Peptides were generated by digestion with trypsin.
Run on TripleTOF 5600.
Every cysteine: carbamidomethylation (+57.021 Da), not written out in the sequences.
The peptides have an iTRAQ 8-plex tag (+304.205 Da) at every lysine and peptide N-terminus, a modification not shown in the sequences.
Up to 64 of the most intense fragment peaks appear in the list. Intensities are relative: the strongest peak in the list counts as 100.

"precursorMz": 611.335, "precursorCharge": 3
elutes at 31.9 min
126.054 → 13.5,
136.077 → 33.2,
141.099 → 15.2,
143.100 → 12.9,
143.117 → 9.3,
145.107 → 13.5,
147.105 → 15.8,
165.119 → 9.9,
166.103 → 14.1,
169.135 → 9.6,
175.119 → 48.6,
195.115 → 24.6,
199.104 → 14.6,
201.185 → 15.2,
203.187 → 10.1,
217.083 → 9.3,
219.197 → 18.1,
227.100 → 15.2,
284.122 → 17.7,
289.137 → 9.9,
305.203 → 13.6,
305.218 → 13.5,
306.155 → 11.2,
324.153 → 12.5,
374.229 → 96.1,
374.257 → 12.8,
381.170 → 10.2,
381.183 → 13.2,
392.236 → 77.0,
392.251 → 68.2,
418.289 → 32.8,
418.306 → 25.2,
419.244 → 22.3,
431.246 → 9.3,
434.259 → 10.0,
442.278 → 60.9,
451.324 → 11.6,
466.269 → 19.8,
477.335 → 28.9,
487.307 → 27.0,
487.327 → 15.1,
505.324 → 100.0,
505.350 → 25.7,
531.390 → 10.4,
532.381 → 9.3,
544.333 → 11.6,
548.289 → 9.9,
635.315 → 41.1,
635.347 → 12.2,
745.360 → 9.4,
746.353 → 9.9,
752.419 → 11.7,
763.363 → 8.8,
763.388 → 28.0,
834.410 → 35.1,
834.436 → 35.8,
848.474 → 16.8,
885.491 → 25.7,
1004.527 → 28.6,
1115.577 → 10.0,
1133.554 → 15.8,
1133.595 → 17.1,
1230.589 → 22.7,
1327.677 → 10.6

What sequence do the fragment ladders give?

The precursor at m/z 611.335 with charge 3+ has a neutral mass of 1830.983 Da.

y-ion series, C-terminus onward, starting at 19.018 (water plus a proton):
y1 175.119: +156.101 = R
y2 306.155: +131.036 = M
y3 419.244: +113.089 = L/I
y4 548.289: +129.045 = E
y5 635.315: +87.026 = S
y6 763.388: +128.073 = Q
y7 834.410: +71.022 = A
y9 1004.527: +170.117 = a gap (could be A + V, or G + L/I, in either order)
y10 1133.554: +129.027 = E
y12 1327.677: +194.123 = possibly P + P
From the final y ion to the full peptide (MH+): 504.31 = a gap (could be L/I + S, or T + V, after taking off the terminal +304.21, in either order)

Starting from a proton (1.007), the b series reads from the N-terminus:
b1 392.251: +391.244 = S with the terminal +304.21
b2 505.324: +113.073 = L/I
b? 885.491: +380.167 = an unassigned stretch

b 885.491 plus y 1004.527 differs from the neutral mass plus two protons by 57.02 = G
b 885.491 plus y 834.410 differs from the neutral mass plus two protons by 113.10 = L/I

Together the steps give SL<gap 194.123>EGLAQSELMR, with each open stretch written as its mass. Each L may be isoleucine.

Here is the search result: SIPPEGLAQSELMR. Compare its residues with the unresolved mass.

194.123 = PP (calculated 194.106)
Whole peptide: calculated 1830.982 Da, measured 1830.983.

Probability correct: 99%
Interpreted peaks: 175.119 -> y1, 284.122 -> internal PEG, 289.137 -> y2-NH3, 306.155 -> y2, 324.153 -> internal PPE, 392.251 -> b1, 419.244 -> y3, 477.335 -> a2, 487.327 -> b2-H2O, 505.324 -> b2, 548.289 -> y4, 635.315 -> y5, 745.360 -> y6-H2O, 746.353 -> y6-NH3, 763.388 -> y6, 834.410 -> y7, 885.491 -> b6, 1004.527 -> y9, 1133.554 -> y10, 1327.677 -> y12